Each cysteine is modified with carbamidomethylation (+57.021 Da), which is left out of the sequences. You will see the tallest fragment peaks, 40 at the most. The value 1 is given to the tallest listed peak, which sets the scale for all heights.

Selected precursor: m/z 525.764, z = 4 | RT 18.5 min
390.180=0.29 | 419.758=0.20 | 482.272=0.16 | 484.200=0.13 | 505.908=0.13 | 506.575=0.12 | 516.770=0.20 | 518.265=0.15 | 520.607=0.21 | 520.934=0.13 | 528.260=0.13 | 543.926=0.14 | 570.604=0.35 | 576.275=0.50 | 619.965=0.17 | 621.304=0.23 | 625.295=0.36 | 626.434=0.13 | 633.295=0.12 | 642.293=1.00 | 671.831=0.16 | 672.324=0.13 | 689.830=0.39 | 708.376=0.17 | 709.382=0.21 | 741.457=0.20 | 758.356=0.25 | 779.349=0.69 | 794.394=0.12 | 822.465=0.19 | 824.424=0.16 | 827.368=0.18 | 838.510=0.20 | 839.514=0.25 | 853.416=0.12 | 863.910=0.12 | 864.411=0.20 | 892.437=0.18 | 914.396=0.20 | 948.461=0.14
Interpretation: ILFPNHHSVYLHDTNHR
Confidence in the match: 0.99
Other contenders: none
Mods: none
Elemental formula: C95H138N30O25
Cleavages seen: 10 of 16
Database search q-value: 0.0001
Measured neutral mass: 2099.027 Da
Residues whose order the peaks leave open: S8-V9, D13-R17
Fragment annotation: 642.29: y5; 779.35: y6; 390.18: y6++; 892.44: y7; 528.26: y8++; 621.30: y10++; 689.83: y11++; 758.36: y12++; 505.91: y12+++; 543.93: y13+++; 863.91: y14++; 576.28: y14+++; 625.30: y15+++; 672.32: int(PNHHSV); 864.41: y14++ M+1

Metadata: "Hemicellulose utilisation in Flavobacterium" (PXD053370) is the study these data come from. The material is from Flavobacterium sp. F52. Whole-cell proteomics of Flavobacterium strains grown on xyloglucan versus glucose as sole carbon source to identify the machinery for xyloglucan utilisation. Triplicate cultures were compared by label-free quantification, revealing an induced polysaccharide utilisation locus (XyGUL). Experimental condition: strain: DSM2064 (UW101); material: whole cells; medium: minimal A medium with glucose. Protein digestion was performed with trypsin. The mass spectrometer used for acquisition was Orbitrap Fusion.